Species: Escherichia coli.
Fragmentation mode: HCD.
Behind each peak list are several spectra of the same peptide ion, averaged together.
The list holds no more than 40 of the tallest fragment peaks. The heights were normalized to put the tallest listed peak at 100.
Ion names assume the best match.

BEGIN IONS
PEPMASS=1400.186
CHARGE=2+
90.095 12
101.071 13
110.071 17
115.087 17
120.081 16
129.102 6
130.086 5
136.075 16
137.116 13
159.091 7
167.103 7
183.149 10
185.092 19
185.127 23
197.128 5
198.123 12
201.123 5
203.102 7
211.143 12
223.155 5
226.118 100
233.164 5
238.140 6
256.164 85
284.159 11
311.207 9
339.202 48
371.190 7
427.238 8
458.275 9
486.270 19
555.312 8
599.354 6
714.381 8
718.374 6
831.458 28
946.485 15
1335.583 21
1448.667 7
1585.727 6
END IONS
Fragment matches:
185.127 → y(1)
256.164 → y(2)
371.190 → y(3)
555.312 → y(5)
718.374 → y(6)
831.458 → y(7)
946.485 → y(8)
1335.583 → y(12)
1448.667 → y(13)
1585.727 → y(14)
203.102 → b(2)
185.092 → b(2)-H2O
284.159 → b(3)-H2O
197.128 → internal-VP
198.123 → internal-PQ-CO
201.123 → internal-TV
226.118 → internal-PQ
339.202 → internal-PQI
486.270 → internal-PQIF
599.354 → internal-PQIFI
714.381 → internal-PQIFID
101.071 → Imm-Q
110.071 → Imm-H
120.081 → Imm-F
136.075 → Imm-Y
Top hit: TTVPQIFIDAQHIGGC[Carbamidomethyl]DDLYALDAR[Label:13C(6)15N(4)] [fairly high, 90%]
Formula: C116[13C]6H189N29[15N]4O40S
Bond coverage: 11 of 24
Species: Escherichia coli
Order taken from the database: V3-Q11, G14-D17, A21-L22